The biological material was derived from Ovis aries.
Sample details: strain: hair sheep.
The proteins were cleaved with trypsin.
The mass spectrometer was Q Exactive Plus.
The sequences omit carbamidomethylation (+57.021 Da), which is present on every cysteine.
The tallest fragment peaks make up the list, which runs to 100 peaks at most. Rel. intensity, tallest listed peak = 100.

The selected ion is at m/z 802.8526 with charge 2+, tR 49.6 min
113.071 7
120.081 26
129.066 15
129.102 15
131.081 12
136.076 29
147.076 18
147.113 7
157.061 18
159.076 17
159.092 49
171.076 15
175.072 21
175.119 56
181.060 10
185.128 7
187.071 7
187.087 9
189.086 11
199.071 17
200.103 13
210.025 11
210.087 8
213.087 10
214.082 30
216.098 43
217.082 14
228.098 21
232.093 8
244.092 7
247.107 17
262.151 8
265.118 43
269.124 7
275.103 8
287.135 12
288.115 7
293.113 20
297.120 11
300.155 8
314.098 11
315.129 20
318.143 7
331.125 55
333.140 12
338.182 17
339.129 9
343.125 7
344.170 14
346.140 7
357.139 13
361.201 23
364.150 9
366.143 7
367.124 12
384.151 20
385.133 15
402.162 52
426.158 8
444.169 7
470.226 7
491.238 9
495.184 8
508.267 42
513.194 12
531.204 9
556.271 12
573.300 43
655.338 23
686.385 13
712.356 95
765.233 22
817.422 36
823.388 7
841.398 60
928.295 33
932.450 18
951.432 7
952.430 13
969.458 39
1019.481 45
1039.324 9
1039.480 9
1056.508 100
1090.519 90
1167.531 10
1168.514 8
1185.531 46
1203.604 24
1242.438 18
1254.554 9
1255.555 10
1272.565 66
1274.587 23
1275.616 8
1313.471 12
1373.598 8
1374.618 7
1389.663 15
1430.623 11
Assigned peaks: immonium F at 120.081 | internal GT-28 at 131.081 | a_2 at 147.076 | b_2-18 at 157.061 | internal GT at 159.076 | immonium W at 159.092 | internal TS-18 at 171.076 | b_2 at 175.072 | y_1 at 175.119 | internal EG at 187.071 | internal TS at 189.086 | internal SE-18 at 199.071 | b_3-18 at 214.082 | internal SE at 217.082 | b_3 at 232.093 | b_4-18 at 315.129 | b_4 at 333.140 | y_2-17 at 344.170 | y_2 at 361.201 | b_5-18 at 402.162 | y_3-17 at 491.238 | y_3 at 508.267 | b_6-18 at 531.204 | y_4 at 655.338 | y_5 at 712.356 | y_6-18 at 823.388 | y_6 at 841.398 | y_7-17 at 952.430 | y_7 at 969.458 | y_9-18 at 1167.531 | y_9-17 at 1168.514 | y_9 at 1185.531 | y_10-18 at 1254.554 | y_10-18 isotope at 1255.555 | y_10 at 1272.565 | y_12 at 1430.623
Likeliest peptide: SSGTSESQEGFFWR, probability 99%
Mods: none
Formula: C70H97N19O25
Error: +0.2 ppm
Matched intensity: 44%
Residues whose order the peaks leave open: E6-S7
Looks chimeric with: SQDAIASDMLPDVSR (2+), giving b_2 at 216.098 | y_2 at 262.151 | b_3 at 331.125 | y_5 at 573.300 | y_6 at 686.385 | y_7 at 817.422 | y_8 at 932.450 | y_9 at 1019.481 | y_10 at 1090.519 | y_11 at 1203.604 | y_13 at 1389.663